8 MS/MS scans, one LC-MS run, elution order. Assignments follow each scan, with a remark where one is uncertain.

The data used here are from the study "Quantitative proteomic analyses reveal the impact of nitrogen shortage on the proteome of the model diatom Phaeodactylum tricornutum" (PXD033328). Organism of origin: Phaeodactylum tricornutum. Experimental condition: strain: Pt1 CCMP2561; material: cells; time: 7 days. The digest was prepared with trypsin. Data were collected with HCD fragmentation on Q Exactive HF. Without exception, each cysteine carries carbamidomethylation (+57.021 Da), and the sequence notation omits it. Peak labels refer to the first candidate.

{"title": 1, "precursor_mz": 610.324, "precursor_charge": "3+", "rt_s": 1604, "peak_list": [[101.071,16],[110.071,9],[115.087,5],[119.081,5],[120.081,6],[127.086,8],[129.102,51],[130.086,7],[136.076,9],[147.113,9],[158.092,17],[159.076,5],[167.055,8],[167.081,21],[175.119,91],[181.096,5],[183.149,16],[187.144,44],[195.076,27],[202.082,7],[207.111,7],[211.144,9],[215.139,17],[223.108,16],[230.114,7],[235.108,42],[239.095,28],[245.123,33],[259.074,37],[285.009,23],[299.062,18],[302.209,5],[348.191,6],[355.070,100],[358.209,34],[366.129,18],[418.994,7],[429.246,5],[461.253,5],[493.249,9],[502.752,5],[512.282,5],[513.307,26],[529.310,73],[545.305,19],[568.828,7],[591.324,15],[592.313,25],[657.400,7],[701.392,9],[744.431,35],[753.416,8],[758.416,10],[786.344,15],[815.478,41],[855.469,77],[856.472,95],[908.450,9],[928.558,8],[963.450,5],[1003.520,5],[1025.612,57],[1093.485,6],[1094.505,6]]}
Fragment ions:
- a1, 101.07
- y1-NH3, 158.09
- y1, 175.12
- b2-NH3, 259.07
- y3-NH3, 358.21
- y5-NH3, 512.28
- y10^2, 513.31
- y5, 529.31
- y11-NH3^2, 568.83
- y6, 657.40
- y7, 744.43
- b7-H2O, 786.34
- y8, 815.48
- y9, 928.56
- y10, 1025.61
Proposed peptides:
1. QM(ox)LGETQPLASKPGSIR (fairly confident, 90%)
Share of listed intensity explained: 34%; Backbone bonds with an ion: 7 of 16

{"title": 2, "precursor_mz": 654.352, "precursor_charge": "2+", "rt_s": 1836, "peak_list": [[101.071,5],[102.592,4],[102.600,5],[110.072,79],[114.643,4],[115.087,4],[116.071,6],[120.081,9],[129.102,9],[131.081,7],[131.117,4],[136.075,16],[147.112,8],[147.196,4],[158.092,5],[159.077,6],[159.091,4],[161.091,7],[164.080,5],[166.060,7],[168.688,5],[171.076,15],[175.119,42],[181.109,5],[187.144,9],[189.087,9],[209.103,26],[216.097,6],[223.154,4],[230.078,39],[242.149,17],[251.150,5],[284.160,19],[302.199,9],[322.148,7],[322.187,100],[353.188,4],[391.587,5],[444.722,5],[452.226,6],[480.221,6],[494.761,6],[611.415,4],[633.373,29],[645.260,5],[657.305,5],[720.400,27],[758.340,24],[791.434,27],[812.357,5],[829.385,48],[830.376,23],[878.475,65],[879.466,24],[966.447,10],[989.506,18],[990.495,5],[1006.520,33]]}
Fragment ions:
- immonium Q, 101.07
- immonium Y, 136.08
- y1-NH3, 158.09
- a2, 161.09
- b2-H2O, 171.08
- y1, 175.12
- b2, 189.09
- b3-H2O, 284.16
- y9-H2O^2, 494.76
- y5, 633.37
- y6, 720.40
- y7, 791.43
- y8, 878.48
- y9-NH3, 989.51
- y9, 1006.52
Proposed peptides:
1. STIQSASPVYVR (confident, 99%)
Share of listed intensity explained: 36%; Backbone bonds with an ion: 7 of 11

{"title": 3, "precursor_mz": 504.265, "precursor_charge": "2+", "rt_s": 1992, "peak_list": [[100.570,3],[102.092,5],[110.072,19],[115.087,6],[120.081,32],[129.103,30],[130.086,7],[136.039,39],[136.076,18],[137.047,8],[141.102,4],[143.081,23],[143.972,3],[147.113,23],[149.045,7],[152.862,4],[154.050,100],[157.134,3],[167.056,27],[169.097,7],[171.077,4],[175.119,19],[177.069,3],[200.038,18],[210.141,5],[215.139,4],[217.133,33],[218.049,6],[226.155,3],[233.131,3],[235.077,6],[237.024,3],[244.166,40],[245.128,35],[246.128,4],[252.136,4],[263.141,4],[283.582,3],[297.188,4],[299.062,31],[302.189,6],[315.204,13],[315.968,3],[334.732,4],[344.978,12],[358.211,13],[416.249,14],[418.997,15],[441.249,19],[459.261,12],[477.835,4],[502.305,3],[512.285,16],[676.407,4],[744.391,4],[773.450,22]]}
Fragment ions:
- immonium F, 120.08
- y1-H2O, 129.10
- y1-NH3, 130.09
- y1, 147.11
- b2-CH4SO, 171.08
- y2-H2O, 226.16
- b2, 235.08
- y2, 244.17
- y3, 315.20
- int. PFL, 358.21
- y4, 416.25
- int. PFLT, 459.26
- y6, 676.41
- y7, 773.45
Proposed peptides:
1. SM(ox)PFLTAPK (confident, 99%)
Share of listed intensity explained: 29%; Backbone bonds with an ion: 6 of 8

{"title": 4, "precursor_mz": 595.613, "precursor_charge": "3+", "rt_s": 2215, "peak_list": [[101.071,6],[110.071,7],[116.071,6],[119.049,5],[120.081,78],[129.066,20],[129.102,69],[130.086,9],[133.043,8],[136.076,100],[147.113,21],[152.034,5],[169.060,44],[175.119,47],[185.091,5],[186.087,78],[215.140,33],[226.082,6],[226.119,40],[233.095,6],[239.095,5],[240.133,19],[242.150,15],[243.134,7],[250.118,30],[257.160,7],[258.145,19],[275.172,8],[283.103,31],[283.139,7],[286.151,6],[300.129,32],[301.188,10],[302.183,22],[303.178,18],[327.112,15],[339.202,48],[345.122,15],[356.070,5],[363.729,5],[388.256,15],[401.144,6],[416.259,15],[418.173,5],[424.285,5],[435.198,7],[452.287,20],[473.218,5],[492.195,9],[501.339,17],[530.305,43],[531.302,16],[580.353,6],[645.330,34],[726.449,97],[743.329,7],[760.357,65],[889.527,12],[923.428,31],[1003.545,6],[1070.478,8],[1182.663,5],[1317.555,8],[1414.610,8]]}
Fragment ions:
- immonium Q, 101.07
- immonium F, 120.08
- immonium C(cam), 133.04
- immonium Y, 136.08
- y1, 175.12
- a2, 215.14
- b2, 243.13
- y2-NH3, 286.15
- y2, 303.18
- int. PSC-H2O, 327.11
- int. PSC, 345.12
- y3, 416.26
- int. KPSC, 473.22
- int. PSCF, 492.20
- y4, 530.31
- y5, 645.33
- y6-NH3, 743.33
- y6, 760.36
- y7, 923.43
- y8, 1070.48
- y10, 1317.56
- y11, 1414.61
Proposed peptides:
1. IEKPSCFYDDNLQR (confident, 99%)
Share of listed intensity explained: 41%; Backbone bonds with an ion: 11 of 13
Further peaks fit a co-eluting peptide: GQNYPQLLQK [z=2] - y1 147.11, b2 186.09, y2 275.17, b3 300.13, y3 388.26, y4 501.34, y6 726.45

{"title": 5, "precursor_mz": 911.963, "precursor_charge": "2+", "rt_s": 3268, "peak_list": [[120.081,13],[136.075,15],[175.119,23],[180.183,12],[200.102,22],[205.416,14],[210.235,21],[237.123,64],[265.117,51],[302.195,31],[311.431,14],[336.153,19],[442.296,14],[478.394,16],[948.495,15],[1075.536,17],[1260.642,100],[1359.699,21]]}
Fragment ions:
- immonium F, 120.08
- immonium Y, 136.08
- y1, 175.12
- int. AQ, 200.10
- a2, 237.12
- b2, 265.12
- b3, 336.15
- y12, 1260.64
- y13, 1359.70
Proposed peptides:
1. TYAQVGQQANQFGAALR (fairly confident, 90%)
Share of listed intensity explained: 68%; Backbone bonds with an ion: 5 of 16

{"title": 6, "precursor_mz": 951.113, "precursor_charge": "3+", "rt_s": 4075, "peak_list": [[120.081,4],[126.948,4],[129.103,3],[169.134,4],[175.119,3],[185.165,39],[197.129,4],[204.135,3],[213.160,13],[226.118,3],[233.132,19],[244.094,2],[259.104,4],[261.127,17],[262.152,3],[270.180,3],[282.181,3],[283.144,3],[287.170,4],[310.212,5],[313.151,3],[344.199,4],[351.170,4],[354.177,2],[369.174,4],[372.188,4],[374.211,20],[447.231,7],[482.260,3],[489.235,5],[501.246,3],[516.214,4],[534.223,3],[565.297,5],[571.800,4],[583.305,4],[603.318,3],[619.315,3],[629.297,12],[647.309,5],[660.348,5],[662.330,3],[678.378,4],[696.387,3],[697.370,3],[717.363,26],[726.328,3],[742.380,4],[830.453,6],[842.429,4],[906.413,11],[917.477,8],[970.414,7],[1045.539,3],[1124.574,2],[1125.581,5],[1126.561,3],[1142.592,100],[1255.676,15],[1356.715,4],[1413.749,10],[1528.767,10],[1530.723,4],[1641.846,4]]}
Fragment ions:
- immonium F, 120.08
- y1-H2O, 129.10
- a2, 185.17
- y2, 204.14
- b2, 213.16
- b3, 270.18
- y3-CH4SO, 287.17
- y3, 351.17
- y7-CH4SO, 662.33
- y7, 726.33
- y9-CH4SO, 906.41
- y9, 970.41
Proposed peptides:
1. LVGSGGIFYADQLSTDKEPM(ox)GGFNM(ox)GK (tentative, 60%)

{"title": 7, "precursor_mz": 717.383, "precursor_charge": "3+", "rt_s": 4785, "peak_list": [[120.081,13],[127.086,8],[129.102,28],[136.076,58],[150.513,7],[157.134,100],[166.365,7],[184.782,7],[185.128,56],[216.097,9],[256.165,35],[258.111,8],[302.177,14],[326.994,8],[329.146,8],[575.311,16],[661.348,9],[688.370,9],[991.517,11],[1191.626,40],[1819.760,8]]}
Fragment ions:
- y1-H2O, 129.10
- immonium Y, 136.08
- a2, 157.13
- b2, 185.13
- b3, 256.17
- int. EQA, 329.15
- y5, 575.31
- b6, 661.35
- y9, 991.52
- y11, 1191.63
Proposed peptides:
1. AIALYEQAVSLSSLEGEKNK (fairly confident, 90%)
Share of listed intensity explained: 78%; Backbone bonds with an ion: 6 of 19

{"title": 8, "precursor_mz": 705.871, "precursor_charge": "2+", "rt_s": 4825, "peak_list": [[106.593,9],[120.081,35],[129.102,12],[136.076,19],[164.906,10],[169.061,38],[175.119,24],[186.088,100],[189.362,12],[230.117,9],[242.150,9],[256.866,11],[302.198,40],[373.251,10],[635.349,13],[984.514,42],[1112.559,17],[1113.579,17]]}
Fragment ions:
- immonium F, 120.08
- immonium Y, 136.08
- b2-NH3, 169.06
- y1, 175.12
- b2, 186.09
- int. QI, 242.15
- y3, 373.25
- y5, 635.35
- y8, 984.51
- y9, 1112.56
Proposed peptides:
1. GQIQSYVFDVVR (confident, 99%)
Share of listed intensity explained: 72%; Backbone bonds with an ion: 6 of 11